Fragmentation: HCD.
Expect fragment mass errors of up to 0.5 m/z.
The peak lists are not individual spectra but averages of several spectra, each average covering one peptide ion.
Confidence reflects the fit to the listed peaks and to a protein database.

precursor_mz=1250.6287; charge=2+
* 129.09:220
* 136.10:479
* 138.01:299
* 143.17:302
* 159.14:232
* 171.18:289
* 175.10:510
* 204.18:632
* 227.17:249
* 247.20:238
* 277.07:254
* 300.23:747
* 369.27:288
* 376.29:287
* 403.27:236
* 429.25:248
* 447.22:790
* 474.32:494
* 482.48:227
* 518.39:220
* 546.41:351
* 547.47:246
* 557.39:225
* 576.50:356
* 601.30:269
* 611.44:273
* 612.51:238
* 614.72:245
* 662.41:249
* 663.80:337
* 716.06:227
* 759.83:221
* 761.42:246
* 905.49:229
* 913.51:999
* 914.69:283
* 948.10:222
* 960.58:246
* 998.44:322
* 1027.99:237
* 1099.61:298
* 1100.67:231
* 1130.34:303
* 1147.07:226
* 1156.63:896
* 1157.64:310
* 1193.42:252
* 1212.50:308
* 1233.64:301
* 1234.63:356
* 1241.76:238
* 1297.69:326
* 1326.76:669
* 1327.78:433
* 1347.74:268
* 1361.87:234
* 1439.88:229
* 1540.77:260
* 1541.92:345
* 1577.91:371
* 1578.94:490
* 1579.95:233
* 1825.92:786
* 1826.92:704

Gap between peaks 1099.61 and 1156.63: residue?
Gap of 57.02 observed, consistent with residue mass 57.02 for glycine (G).

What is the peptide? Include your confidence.
AVEFVEPGMTLGLGTGSTAAHALDR (near certain)

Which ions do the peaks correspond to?
143.17: a2; 171.18: b2; 175.10: y1; 300.23: b3; 403.27: y3; 429.25: b4-H2O; 447.22: b4; 474.32: y4; 518.39: a5; 546.41: b5; 611.44: y5; 663.80: y14²⁺; 913.51: y19²⁺; 960.58: b9; 998.44: y10; 1027.99: y21²⁺; 1099.61: y11; 1100.67: y11 13C; 1156.63: y12; 1157.64: y12 13C; 1241.76: precursor-H2O²⁺; 1326.76: y14; 1327.78: y14 13C; 1439.88: y15; 1540.77: y16; 1825.92: y19; 1826.92: y19 13C

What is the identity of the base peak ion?
The ion y19²⁺ accounts for m/z 913.51: the last 19 residues (PGMTLGLGTGSTAAHALDR), charge 2+.

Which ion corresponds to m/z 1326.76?
Peak m/z 1326.76 -> y14: the last 14 residues (GLGTGSTAAHALDR), charge 1+.

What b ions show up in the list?
b2, b3, b4, b5 and b9.

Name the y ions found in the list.
y1, y3, y4, y5, y10, y11, y12, y14, y15, y16, y19 and y21.